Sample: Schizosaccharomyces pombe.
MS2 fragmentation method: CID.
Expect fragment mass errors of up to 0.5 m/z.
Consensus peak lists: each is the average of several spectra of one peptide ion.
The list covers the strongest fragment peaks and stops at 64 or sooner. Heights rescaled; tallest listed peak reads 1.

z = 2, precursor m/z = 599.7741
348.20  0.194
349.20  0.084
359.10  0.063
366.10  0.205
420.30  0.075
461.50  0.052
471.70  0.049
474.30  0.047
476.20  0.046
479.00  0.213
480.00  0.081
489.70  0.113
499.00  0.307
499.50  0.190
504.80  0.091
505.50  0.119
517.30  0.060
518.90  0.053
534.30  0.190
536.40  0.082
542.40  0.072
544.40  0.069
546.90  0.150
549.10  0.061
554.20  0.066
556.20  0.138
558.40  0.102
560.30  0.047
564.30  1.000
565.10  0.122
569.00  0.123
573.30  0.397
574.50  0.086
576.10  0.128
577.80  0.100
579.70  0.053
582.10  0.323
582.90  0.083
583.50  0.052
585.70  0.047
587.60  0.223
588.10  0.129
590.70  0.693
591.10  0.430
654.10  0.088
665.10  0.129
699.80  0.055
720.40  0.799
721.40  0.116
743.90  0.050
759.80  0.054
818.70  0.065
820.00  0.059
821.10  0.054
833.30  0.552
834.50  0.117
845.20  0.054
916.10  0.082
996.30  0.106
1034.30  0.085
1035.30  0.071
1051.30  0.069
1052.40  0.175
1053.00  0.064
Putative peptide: DSYLDANC(+57.02)IK
Certainty: 99%
Close rivals: none
Mods: carbamidomethylation on C8
Elemental formula: C50H79N13O19S
Monoisotopic mass: 1197.5336 Da
Matched intensity: 42%
Bonds covered: 7 of 9
Taxon: Schizosaccharomyces pombe
Order not fixed by the main ion series: D5-A6, C8-I9
Annotated peaks: y(6) 720.40 | precursor-H2O^2 590.70 | y(7) 833.30 | y(8)^2 499.00 | b(4) 479.00 | b(3) 366.10 | b(3)-H2O 348.20 | y(4) 534.30 | b(9) 1052.40 | b(6) 665.10 | b(5)-H2O 576.10 | y(6) 13C 721.40 | y(8) 996.30 | b(9)-H2O 1034.30 | b(4) 13C 480.00 | y(3) 420.30 | y(9)^2 542.40 | y(4)-NH3 517.30